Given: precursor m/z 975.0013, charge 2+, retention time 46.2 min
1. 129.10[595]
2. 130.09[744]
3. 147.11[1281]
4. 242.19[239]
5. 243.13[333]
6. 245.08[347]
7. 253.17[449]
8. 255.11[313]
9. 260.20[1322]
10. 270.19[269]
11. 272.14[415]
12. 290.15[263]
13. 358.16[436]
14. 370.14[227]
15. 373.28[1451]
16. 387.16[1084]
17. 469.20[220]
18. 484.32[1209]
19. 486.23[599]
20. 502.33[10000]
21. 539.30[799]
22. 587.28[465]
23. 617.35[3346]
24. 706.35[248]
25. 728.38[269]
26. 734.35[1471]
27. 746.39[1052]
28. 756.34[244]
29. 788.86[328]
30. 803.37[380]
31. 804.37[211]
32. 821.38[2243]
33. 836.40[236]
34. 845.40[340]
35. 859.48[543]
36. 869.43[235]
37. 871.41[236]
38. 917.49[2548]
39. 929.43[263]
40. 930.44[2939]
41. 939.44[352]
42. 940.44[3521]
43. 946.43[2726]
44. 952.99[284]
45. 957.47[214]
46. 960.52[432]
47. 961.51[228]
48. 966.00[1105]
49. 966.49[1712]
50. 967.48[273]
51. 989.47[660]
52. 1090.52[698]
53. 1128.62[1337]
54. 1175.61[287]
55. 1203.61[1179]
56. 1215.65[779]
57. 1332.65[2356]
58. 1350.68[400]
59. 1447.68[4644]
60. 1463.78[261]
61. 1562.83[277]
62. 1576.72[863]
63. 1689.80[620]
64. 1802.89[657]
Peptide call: DRDVTFSPATIEN(+0.98)ELIK
Probability: 99%
Molecular formula: C85H137N21O31
Monoisotopic mass: 1947.9789 Da
Bonds covered: 15 of 16
Neutral mass: 1947.988 Da
Fragment annotation: 129.10 y1-H2O | 130.09 y1-NH3 | 147.11 y1 | 242.19 y2-H2O | 243.13 IE internal | 245.08 EN(+0.98) internal | 255.11 b2-NH3 | 260.20 y2 | 272.14 b2 | 358.16 IEN(+0.98) internal | 370.14 b3-NH3 | 373.28 y3 | 387.16 b3 | 484.32 y4-H2O | 486.23 b4 | 502.33 y4 | 587.28 b5 | 617.35 y5 | 706.35 a6 | 728.38 y6-H2O | 734.35 b6 | 746.39 y6 | 788.86 b14^2 | 803.37 b7-H2O | 821.38 b7 | 836.40 b15-H2O^2 | 845.40 b15^2 | 859.48 y7 | 917.49 y16^2 | 960.52 y8 | 966.00 p-H2O^2 | 966.49 p-NH3^2 | 989.47 b9 | 1090.52 b10 | 1128.62 y10 | 1175.61 a11 | 1203.61 b11 | 1215.65 y11 | 1332.65 b12 | 1447.68 b13 | 1463.78 y13 | 1562.83 y14 | 1576.72 b14 | 1689.80 b15 | 1802.89 b16

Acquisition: Source species: Homo sapiens. Enzymatic digestion was performed using trypsin. MS2 fragmentation method: HCD.